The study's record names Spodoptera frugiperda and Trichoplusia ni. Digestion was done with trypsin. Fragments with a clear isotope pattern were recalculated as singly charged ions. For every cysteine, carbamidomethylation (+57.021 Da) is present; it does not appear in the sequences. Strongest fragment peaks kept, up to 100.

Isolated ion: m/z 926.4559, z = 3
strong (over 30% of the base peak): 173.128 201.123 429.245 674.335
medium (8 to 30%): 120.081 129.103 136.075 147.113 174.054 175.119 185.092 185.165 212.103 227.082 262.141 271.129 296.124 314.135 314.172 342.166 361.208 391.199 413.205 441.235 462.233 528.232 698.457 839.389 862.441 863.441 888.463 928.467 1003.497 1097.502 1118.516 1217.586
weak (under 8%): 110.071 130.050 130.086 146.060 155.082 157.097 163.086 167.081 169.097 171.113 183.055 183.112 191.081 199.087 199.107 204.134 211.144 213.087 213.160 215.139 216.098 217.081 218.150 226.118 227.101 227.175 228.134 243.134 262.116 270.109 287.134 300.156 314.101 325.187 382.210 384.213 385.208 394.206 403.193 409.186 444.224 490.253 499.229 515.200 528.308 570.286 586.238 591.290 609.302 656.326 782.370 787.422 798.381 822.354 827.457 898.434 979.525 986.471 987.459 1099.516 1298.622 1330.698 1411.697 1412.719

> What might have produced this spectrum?
SIW[+3.9949]AFGPDSTGPNILVDDTLPSEVDK
P(correct): 90%

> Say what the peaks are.
y(6) 674.335 | a(2) 173.128 | b(2) 201.123 | y(11) 1217.586 | imm. F 120.081 | y(10) 1118.516 | int. PSE 314.135 | int. PSEVD 528.232 | b(3) 391.199 | y(1) 147.113 | b(4) 462.233 | y(9) 1003.497 | y(1)-H2O 129.103 | int. PS 185.092 | y(2) 262.141 | int. PN 212.103 | y(3) 361.208 | int. LV-CO 185.165 | int. PSE-H2O 296.124 | y(8) 888.463 | int. PSEV 413.205 | y(12) 1330.698 | int. PD 213.087 | int. PS-H2O 167.081 | y(1)-NH3 130.086 | y(6)-H2O 656.326 | y(7)-H2O(2+) 385.208 | y(7) 787.422 | int. TL 215.139 | int. DT 217.081 | int. PNI 325.187 | int. GPD 270.109 | b(5)-H2O 591.290 | int. LP 211.144 | y(9)-NH3 986.471 | int. GPNI 382.210 | b(2)-H2O 183.112 | y(7)(2+) 394.206 | int. LV 213.160 | b(4)-H2O 444.224 | int. IL 227.175 | int. W[+3.9949]AF 409.186 | int. NI 228.134 | int. PS-CO 157.097 | y(4) 490.253 | b(5) 609.302 | int. GP 155.082

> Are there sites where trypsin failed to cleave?
No site was missed.